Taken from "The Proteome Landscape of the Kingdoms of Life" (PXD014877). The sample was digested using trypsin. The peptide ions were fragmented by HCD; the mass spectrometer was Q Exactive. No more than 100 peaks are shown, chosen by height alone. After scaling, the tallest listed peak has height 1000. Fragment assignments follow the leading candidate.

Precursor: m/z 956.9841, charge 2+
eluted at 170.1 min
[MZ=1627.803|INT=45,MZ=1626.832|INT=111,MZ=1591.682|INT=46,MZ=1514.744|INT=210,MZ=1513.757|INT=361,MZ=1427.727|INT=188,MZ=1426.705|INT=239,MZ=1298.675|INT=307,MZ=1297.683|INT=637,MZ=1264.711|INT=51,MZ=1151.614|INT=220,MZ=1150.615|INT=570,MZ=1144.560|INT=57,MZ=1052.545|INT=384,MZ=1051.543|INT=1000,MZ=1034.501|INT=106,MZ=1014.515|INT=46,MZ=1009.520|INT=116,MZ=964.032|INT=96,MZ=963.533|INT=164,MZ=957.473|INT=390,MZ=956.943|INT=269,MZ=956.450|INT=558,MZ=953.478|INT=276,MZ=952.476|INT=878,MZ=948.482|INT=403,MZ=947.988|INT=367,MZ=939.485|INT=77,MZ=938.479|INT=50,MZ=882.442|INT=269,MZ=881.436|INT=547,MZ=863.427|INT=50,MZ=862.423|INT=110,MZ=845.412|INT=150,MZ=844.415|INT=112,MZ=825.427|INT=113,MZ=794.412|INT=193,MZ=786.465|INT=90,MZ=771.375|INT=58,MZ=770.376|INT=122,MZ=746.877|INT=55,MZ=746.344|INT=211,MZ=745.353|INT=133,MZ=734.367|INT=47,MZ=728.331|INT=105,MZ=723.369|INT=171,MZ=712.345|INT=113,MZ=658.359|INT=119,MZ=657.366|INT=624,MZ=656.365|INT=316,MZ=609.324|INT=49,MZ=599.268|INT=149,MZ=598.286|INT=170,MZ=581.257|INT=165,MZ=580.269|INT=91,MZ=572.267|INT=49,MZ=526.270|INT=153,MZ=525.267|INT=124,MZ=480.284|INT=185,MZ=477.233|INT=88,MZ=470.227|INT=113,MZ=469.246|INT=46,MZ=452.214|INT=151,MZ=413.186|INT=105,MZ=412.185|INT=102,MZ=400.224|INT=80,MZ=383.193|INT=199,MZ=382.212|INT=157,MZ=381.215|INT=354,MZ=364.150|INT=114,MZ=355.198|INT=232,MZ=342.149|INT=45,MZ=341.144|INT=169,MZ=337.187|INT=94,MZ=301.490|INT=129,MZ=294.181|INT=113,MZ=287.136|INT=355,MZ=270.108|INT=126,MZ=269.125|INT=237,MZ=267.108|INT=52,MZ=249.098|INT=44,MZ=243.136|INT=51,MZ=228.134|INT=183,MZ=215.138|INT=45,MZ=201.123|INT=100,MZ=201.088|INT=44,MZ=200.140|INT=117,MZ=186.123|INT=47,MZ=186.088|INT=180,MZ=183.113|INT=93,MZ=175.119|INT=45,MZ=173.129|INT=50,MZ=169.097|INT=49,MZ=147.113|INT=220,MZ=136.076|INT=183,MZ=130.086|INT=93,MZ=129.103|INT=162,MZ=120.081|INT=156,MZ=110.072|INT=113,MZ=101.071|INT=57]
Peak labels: y_1 (147.113), y_2 (294.181), y_3 (381.215), y_4 (480.284), y_5 (609.324), y_6 (723.369), y_7 (794.412), y_8 (881.436), y_9 (952.476), y_10 (1051.543), y_10^2 (526.270), y_11 (1150.615), y_12 (1297.683), y_13 (1426.705), y_14 (1513.757), y_15 (1626.832), b_2 (186.088), b_3 (287.136), b_4 (400.224), b_8 (862.423), y_1-18 (129.103), y_1-17 (130.086), b_3-18 (269.125), b_3-17 (270.108), b_4-18 (382.212), b_4-17 (383.193), b_5-18 (469.246), b_5-17 (470.227), b_6-18 (598.286), b_6-17 (599.268), b_7-18 (745.353), b_7-17 (746.344), b_8-18 (844.415), b_8-17 (845.412), b_10-18 (1014.515), a_1 (101.071), parent-18^2 (947.988), int(LS-28) (173.129), int(LS-18) (183.113), int(LS) (201.123), int(TL) (215.138), int(SEF) (364.150), int(LSEF) (477.233), Imm-F (120.081), b_8+i (863.427), y_8+i (882.442), parent-18^2+i (948.482), y_9+i (953.478), y_10+i (1052.545), y_11+i (1151.614), y_12+i (1298.675)
Ranked matches:
- QGTLSEFVVASANEVSFK 99%
Precursor error: -2.2 ppm; Cleavages seen: 16 of 17; Source protein: NAD(P)H oxidoreductase RTN4IP1, mitochondrial (RTN4IP1, A0A8V0YKC1); Precursor neutral mass: 1911.954 Da; Order taken from the database: Q1-G2